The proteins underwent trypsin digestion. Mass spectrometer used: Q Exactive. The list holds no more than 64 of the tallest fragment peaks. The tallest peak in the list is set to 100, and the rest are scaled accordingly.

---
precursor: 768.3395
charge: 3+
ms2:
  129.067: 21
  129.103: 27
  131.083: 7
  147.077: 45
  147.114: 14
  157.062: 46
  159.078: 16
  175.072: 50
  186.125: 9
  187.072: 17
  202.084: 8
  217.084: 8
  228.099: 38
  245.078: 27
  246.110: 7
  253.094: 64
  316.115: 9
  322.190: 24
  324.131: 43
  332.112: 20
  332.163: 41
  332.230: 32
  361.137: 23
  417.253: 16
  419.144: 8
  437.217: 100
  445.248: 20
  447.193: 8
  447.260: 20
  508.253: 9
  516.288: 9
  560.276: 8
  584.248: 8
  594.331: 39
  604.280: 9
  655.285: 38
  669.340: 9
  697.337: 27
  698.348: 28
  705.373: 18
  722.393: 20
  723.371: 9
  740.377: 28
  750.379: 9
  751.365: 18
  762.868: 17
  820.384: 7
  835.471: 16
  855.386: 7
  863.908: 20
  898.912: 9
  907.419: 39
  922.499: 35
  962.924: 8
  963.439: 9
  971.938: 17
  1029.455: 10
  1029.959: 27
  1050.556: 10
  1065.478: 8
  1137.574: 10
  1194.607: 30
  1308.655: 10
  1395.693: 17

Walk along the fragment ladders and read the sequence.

The precursor has m/z 768.3395 and charge 3+, which gives a neutral mass of 2301.997 Da.

y ions read from the C-terminal end; the starting point is water plus a proton (19.018):
y1 147.114: +128.096 = K
y3 332.230: +185.116 = a mass that would fit G + K
y4 447.260: +115.030 = D
y5 594.331: +147.071 = F
y6 722.393: +128.062 = Q
y7 835.471: +113.078 = L/I
y8 922.499: +87.028 = S
y9 1050.556: +128.057 = Q
y10 1137.574: +87.018 = S
y11 1194.607: +57.033 = G
y12 1308.655: +114.048 = N
y13 1395.693: +87.038 = S
Last y ion to whole peptide (MH+): 907.31 = a stretch of undetermined residues

b series read N-terminus first; origin at a proton (1.007):
b2 175.072: +174.065 = maybe S + S
b3 246.110: +71.038 = A
b4 361.137: +115.027 = D

Across the two ladders, b 361.137 to the complement of y 1395.693: 547.18 = a stretch of undetermined residues

That gives {174.065}AD{547.18}SNGSQSLQFD{185.116}K; these steps do not settle the rest. I and L are not distinguished.

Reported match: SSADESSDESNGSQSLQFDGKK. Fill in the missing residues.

Gap 174.065 -> SS (174.064)
Gap 547.18 -> ESSDE (547.176)
Gap 185.116 -> GK (185.116)
Peptide mass: 2301.983 Da (calculated).

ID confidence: 0.99
Fragment ions: 129.10 y1-H2O; 131.08 int SA-CO; 147.08 a2; 147.11 y1; 157.06 b2-H2O; 159.08 int SA; 175.07 b2; 186.13 int GK; 187.07 int AD; 202.08 int SN; 217.08 int ES; 228.10 b3-H2O; 245.08 int DE; 246.11 b3; 316.12 int ADE; 332.11 int DES; 332.23 y3; 361.14 b4; 419.14 int DESS; 447.26 y4; 594.33 y5; 698.35 y13^2; 722.39 y6; 762.87 y14^2; 820.38 y15^2; 835.47 y7; 855.39 y16-NH3^2; 863.91 y16^2; 898.91 y17-NH3^2; 907.42 y17^2; 922.50 y8; 962.92 y18-H2O^2; 963.44 y18-NH3^2; 971.94 y18^2; 1029.46 y19^2; 1050.56 y9; 1137.57 y10; 1194.61 y11; 1308.66 y12; 1395.69 y13